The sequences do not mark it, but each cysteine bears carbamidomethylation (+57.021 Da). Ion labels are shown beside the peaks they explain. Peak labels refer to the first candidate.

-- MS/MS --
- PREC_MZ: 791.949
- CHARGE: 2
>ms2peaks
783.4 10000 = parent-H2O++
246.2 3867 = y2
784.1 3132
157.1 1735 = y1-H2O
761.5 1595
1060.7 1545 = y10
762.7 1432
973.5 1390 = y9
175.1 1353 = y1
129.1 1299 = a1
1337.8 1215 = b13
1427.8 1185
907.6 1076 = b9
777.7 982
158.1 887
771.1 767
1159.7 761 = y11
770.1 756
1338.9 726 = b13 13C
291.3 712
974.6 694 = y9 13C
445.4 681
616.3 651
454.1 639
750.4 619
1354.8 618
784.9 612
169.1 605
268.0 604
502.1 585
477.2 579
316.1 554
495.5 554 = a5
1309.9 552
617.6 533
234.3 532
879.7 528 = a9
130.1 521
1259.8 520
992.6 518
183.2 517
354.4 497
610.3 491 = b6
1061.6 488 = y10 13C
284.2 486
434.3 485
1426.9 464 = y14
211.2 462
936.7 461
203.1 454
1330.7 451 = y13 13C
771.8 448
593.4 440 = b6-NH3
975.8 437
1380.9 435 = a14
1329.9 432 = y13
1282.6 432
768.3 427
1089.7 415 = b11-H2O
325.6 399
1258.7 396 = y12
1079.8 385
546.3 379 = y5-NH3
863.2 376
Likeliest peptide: RPAVVSPLSLSTEAR (0.99)
PTMs: none
Molecular formula: C68H119N21O22
Explained intensity: 53%
Cleavages seen: 9 of 14
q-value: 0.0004
Precursor neutral mass: 1581.883 Da
Order not shown by the fragments: P7-S9, L10-E13

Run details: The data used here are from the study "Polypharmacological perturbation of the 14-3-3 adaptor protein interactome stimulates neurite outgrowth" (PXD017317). Organism(s): Rattus norvegicus. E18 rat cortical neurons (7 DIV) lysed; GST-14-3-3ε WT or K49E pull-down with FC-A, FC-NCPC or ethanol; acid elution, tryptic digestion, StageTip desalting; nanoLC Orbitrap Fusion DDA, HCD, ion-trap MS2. Sample details: material: cortical neuron lysate; time: 7 days in vitro; extract: GST-14-3-3 epsilon pull-down. The digesting enzyme was trypsin. The mass spectrometer used for acquisition was Orbitrap Fusion. Low-resolution MS/MS; allow 0.5 m/z on fragment masses.